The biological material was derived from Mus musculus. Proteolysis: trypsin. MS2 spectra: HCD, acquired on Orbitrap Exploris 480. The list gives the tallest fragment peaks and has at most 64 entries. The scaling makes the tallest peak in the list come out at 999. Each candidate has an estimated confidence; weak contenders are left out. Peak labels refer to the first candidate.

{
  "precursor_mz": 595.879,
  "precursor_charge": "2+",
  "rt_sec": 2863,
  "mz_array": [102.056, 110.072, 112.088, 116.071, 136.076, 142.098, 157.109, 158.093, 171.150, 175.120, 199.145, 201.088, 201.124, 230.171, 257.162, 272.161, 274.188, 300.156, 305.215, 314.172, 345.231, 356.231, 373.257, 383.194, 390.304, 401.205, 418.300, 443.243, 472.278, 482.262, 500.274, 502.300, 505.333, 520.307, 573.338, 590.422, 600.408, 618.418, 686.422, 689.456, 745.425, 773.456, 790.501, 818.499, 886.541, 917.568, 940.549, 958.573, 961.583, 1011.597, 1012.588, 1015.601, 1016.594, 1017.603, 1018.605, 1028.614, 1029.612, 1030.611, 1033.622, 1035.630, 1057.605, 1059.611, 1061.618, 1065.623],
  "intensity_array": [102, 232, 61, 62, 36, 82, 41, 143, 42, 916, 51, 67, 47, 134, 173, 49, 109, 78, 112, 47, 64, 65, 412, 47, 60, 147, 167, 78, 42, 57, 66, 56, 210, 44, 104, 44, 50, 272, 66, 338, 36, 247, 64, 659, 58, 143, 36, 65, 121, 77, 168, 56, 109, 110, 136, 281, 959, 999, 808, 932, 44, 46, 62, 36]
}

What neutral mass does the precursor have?
Taking the proton mass 1.00728 off the m/z and then multiplying by 2 gives 1189.743 Da.

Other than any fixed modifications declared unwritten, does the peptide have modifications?
Yes, it has a TMTpro tag on the N-terminus.

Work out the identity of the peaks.
102.056 Imm-E, 112.088 Imm-R-NH3, 157.109 y1-H2O, 158.093 y1-NH3, 175.120 y1, 257.162 y2-NH3, 272.161 internal SIA, 274.188 y2, 300.156 internal AEV, 305.215 whole tag, 314.172 internal IAE, 356.231 y3-NH3, 373.257 y3, 390.304 a1, 401.205 internal SIAE, 418.300 b1, 502.300 y4, 505.333 b2, 573.338 y5, 590.422 a3, 600.408 b3-H2O, 618.418 b3, 686.422 y6, 689.456 b4, 773.456 y7, 790.501 a5, 818.499 b5, 917.568 b6

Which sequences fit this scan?
[TMTpro]-LSIAEVVR
Match confidence: 0.99

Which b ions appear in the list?
b1, b2, b3, b4, b5 and b6.

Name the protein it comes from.
Cyclin-G-associated kinase (Gak, Q99KY4), residues 304 to 311.

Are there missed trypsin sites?
It has none.